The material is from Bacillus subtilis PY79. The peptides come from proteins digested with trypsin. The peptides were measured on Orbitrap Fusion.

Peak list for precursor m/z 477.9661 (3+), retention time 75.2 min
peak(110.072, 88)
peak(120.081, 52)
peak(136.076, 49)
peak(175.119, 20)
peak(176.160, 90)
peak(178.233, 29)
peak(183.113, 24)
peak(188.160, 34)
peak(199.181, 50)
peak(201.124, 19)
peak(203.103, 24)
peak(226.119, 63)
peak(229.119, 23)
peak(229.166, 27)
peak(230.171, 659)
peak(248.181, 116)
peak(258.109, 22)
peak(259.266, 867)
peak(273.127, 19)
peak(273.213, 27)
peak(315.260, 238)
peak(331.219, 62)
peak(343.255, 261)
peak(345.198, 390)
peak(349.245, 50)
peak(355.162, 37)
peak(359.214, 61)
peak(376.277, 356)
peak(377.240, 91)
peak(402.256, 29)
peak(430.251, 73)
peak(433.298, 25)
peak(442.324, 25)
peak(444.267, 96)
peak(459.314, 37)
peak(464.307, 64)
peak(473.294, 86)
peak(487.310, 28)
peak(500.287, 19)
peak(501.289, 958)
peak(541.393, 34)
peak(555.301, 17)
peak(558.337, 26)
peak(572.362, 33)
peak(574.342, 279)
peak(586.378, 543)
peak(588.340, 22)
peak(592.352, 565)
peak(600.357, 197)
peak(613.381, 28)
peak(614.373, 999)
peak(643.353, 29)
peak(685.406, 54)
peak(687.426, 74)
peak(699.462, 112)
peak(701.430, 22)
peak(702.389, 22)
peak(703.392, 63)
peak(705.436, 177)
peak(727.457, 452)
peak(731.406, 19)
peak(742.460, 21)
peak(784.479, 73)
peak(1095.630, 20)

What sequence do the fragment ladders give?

The precursor appears at m/z 477.9661 with charge 3+; its neutral mass is 1430.876 Da.

For the y series, read from the C-terminus and start from water plus a proton (19.018):
y1 376.277: +357.259 = K(+229.16)
y3 592.352: +216.075 = a gap that could be D + T, or E + S
y4 705.436: +113.084 = L/I
End of the y ladder to MH+: 726.45 = a gap (residues unknown)

Reading from the N-terminal end, the b series starts at a proton (1.007):
b1 345.198: +344.191 = tentatively D, after taking off the terminal +229.16
b2 444.267: +99.069 = V
b3 501.289: +57.022 = G
b4 614.373: +113.084 = L/I
b5 727.457: +113.084 = L/I

Result: [344.191 Da]VGLLL[216.075 Da]K[+229.1629], incomplete where a mass is shown. Leu and Ile weigh the same, so both are written L.

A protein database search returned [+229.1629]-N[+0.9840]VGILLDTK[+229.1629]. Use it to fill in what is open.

[+229.1629]-N[+0.9840] accounts for the 344.191 gap (calc. 344.190).
DT accounts for the 216.075 gap (calc. 216.075).
Its calculated mass is 1430.875 Da, and the precursor gives 1430.876.

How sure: very strong, 99%
Ion assignments:
y1 +K[+229.1629] 376.277
y3 +DT 592.352
y4 +L 705.436
b1 +[+229.1629]-N[+0.9840] 345.198
b2 +V 444.267
b3 +G 501.289
b4 +I 614.373
b5 +L 727.457
y2-H2O 459.314
y3-H2O 574.342
y4-H2O 687.426
a3 473.294
a4 586.378
a5 699.462
internal LD-CO 201.124
internal LD 229.119
whole tag 230.171